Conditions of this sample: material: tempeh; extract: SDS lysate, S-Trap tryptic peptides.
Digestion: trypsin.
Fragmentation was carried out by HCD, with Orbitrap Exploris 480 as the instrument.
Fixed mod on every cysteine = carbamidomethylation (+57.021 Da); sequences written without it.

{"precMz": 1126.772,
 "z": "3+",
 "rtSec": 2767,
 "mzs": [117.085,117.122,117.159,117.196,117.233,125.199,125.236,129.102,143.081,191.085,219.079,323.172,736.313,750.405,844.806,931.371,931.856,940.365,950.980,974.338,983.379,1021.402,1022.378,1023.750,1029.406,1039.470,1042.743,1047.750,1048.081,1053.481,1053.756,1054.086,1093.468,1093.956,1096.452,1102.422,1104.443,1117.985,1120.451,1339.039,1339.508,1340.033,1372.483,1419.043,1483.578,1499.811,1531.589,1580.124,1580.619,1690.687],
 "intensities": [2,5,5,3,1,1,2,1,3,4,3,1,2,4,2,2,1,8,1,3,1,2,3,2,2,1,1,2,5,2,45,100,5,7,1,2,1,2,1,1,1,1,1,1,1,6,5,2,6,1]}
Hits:
1. SMPPQCSCEDIRLN[Deamidated]SCHSDCKSCMCTR as its M+1 isotope	0.85
Modified residues: deamidation on N14; Chemical formula: C127H209N43O49S8; Matched intensity: 67%; Cleavages seen: 7 of 26; Measured neutral mass: 3377.294 Da (M+1 peak)
Assignments: 191.085 = a2, 219.079 = b2, 844.806 = y13²⁺, 1021.402 = y24³⁺, 1053.756 = y25³⁺, 1054.086 = y25³⁺ M+1, 1093.468 = y17²⁺, 1102.422 = y8, 1120.451 = parent-H2O³⁺, 1339.039 = y21²⁺, 1419.043 = y22²⁺, 1531.589 = y24²⁺, 1580.124 = y25²⁺, 1580.619 = y25²⁺ M+1